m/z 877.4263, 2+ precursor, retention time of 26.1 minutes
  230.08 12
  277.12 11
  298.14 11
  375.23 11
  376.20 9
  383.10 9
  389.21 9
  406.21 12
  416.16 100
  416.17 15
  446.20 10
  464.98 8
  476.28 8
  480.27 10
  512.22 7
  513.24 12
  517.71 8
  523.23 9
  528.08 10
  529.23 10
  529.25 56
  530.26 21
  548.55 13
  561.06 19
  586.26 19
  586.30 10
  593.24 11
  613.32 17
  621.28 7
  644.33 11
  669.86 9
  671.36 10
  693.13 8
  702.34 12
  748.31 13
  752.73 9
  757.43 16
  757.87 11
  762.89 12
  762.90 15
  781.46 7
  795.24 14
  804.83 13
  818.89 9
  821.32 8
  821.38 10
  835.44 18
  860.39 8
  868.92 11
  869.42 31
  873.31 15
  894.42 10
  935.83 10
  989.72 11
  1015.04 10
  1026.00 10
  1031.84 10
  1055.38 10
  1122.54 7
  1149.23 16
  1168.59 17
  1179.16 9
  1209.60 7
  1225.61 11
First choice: NDWIGPPNNNGVTKEV
Match confidence: near certain
Modified residues: none
Formula: C76H116N22O26
Calculated mass: 1752.8431 Da
Bonds covered: 8 of 15
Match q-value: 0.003
Residues whose order the peaks leave open: N1-D2, P6-N8, N9-V12, K14-E15
Annotation:
  230.08 12 "unknown"
  277.12 11 "unknown"
  298.14 11 "unknown"
  375.23 11 "y3"
  376.20 9 "unknown"
  383.10 9 "unknown"
  389.21 9 "unknown"
  406.21 12 "unknown"
  416.16 100 "b3"
  416.17 15 "unknown"
  446.20 10 "unknown"
  464.98 8 "unknown"
  476.28 8 "y4"
  480.27 10 "unknown"
  512.22 7 "b4-NH3"
  513.24 12 "unknown"
  517.71 8 "unknown"
  523.23 9 "unknown"
  528.08 10 "unknown"
  529.23 10 "unknown"
  529.25 56 "b4"
  530.26 21 "unknown"
  548.55 13 "unknown"
  561.06 19 "unknown"
  586.26 19 "b5"
  586.30 10 "unknown"
  593.24 11 "unknown"
  613.32 17 "y12^2"
  621.28 7 "unknown"
  644.33 11 "unknown"
  669.86 9 "y13^2"
  671.36 10 "unknown"
  693.13 8 "unknown"
  702.34 12 "unknown"
  748.31 13 "unknown"
  752.73 9 "unknown"
  757.43 16 "unknown"
  757.87 11 "unknown"
  762.89 12 "y14^2"
  762.90 15 "unknown"
  781.46 7 "unknown"
  795.24 14 "unknown"
  804.83 13 "unknown"
  818.89 9 "b15^2"
  821.32 8 "unknown"
  821.38 10 "unknown"
  835.44 18 "unknown"
  860.39 8 "unknown"
  868.92 11 "prec-NH3^2"
  869.42 31 "unknown"
  873.31 15 "unknown"
  894.42 10 "b8"
  935.83 10 "unknown"
  989.72 11 "unknown"
  1015.04 10 "unknown"
  1026.00 10 "unknown"
  1031.84 10 "unknown"
  1055.38 10 "unknown"
  1122.54 7 "unknown"
  1149.23 16 "unknown"
  1168.59 17 "y11"
  1179.16 9 "unknown"
  1209.60 7 "unknown"
  1225.61 11 "y12"

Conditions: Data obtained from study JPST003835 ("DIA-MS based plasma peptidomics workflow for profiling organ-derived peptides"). The specimen is from Mus musculus. No digest: the peptides were measured without adding a protease. Tandem mass spectra were obtained on timsTOF HT.